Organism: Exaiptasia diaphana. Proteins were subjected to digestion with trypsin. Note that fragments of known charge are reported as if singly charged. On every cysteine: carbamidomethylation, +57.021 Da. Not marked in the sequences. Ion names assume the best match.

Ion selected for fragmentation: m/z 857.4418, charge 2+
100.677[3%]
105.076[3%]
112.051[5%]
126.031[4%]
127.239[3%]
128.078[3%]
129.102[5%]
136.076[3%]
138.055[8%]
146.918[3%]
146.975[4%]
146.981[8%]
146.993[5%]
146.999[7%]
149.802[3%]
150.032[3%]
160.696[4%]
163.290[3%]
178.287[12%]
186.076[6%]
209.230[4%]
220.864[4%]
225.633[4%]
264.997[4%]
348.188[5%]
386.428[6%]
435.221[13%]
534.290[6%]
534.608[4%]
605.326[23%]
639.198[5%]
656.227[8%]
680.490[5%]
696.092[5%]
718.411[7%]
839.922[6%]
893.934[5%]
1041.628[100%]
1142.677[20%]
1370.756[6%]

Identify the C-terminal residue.
K, that is, lysine.

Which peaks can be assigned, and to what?
y1-H2O (129.102), y3 (348.188), y4 (435.221), y5 (534.290), y6 (605.326), b6-NH3 (656.227), y7 (718.411), y10 (1041.628), y11 (1142.677), y13 (1370.756)

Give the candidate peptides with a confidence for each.
DNNNNTPILLAVSSNK (high, 99%)

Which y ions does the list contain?
y3, y4, y5, y6, y7, y10, y11 and y13.

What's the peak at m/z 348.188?
The signal at m/z 348.188 is annotated y3: the last 3 residues (SNK), charge 1+.